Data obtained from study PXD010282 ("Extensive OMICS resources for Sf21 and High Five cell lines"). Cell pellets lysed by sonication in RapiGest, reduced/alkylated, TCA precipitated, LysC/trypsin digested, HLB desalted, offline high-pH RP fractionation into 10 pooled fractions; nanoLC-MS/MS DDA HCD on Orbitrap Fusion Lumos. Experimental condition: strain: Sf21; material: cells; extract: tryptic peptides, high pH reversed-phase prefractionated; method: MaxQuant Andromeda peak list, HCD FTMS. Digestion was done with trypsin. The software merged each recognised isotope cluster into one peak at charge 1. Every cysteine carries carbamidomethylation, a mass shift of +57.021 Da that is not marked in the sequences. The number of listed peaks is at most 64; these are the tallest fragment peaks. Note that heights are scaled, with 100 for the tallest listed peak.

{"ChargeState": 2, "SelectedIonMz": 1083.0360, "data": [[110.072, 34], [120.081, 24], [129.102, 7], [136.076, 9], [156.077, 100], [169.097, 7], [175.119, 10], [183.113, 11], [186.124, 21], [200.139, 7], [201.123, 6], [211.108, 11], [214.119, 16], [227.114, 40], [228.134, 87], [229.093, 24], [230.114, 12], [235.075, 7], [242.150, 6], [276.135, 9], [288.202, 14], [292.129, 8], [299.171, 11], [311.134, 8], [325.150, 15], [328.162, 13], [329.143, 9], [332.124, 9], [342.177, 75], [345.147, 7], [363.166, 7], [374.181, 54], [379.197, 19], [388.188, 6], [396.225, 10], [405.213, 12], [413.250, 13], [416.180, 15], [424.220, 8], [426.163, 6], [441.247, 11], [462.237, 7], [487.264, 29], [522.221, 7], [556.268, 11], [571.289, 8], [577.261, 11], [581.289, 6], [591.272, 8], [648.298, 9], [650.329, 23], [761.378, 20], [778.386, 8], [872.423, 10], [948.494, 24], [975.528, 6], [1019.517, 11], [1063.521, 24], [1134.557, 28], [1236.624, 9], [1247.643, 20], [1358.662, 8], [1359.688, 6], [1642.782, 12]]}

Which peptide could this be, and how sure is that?
LNNVDSFQLADGLQYIFAH
Assignment confidence: almost certain, 99%
Alternatives: none

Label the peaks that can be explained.
110.072 imm H; 120.081 imm F; 136.076 imm Y; 156.077 y1+; 186.124 internal NV-CO; 200.139 a2+; 211.108 b2-NH3+; 214.119 internal NV; 227.114 y2+; 228.134 b2+; 229.093 internal NN; 242.150 internal QL; 276.135 internal FQ; 292.129 internal QY; 299.171 internal GLQ; 325.150 b3-NH3+; 328.162 internal NNV; 329.143 internal NVD; 342.177 b3+; 363.166 internal SFQ; 374.181 y3+; 405.213 internal LQY; 413.250 a4+; 416.180 internal NVDS; 424.220 b4-NH3+; 441.247 b4+; 462.237 internal GLQY; 487.264 y4+; 556.268 b5+; 650.329 y5+; 778.386 y6+; 948.494 y8+; 1063.521 y9+; 1134.557 y10+; 1247.643 y11+; 1358.662 y12-NH3+